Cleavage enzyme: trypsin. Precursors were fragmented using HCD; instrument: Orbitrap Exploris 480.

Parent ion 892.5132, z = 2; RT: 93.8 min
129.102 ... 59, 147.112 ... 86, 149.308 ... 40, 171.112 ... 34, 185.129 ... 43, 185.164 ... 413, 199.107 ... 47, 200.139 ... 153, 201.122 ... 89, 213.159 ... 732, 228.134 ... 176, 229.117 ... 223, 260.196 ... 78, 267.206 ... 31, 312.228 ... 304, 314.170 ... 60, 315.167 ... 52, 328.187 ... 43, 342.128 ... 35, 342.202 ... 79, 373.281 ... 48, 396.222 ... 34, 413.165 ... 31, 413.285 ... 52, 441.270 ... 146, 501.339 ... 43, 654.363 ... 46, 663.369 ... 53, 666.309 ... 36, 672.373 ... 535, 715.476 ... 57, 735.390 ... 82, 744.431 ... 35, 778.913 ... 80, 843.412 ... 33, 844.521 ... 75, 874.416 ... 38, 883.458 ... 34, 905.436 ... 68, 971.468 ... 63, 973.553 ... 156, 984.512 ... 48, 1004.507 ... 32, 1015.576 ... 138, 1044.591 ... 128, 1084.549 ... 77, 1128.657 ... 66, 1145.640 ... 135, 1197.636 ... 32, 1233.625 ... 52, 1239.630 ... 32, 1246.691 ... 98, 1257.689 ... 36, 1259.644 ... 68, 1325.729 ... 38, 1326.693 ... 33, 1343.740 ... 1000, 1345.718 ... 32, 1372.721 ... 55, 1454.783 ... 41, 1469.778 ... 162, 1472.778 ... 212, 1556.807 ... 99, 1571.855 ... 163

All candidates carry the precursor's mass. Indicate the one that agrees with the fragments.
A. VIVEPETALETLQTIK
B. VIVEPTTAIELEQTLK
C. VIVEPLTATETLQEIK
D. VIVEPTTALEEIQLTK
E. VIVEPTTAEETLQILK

E
Count the b and y ions that match: 10 for A, 13 for B, 10 for C, 12 for D and 16 for E.

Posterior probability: 90%
Peak assignments: y1 = 147.11 | y2 = 260.20 | y3 = 373.28 | y4 = 501.34 | y6 = 715.48 | y8 = 973.55 | y9 = 1044.59 | y10 = 1145.64 | y11 = 1246.69 | y12 = 1343.74 | y12²⁺ = 672.37 | y13 = 1472.78 | y14 = 1571.86 | b2 = 213.16 | b3 = 312.23 | b4 = 441.27 | y1-H2O = 129.10 | y12-H2O = 1325.73 | y12-H2O²⁺ = 663.37 | y13-H2O = 1454.78 | a2 = 185.16 | internal-PT-CO = 171.11 | internal-PT = 199.11 | internal-VE-CO = 201.12 | internal-VE = 229.12 | internal-IVE = 342.20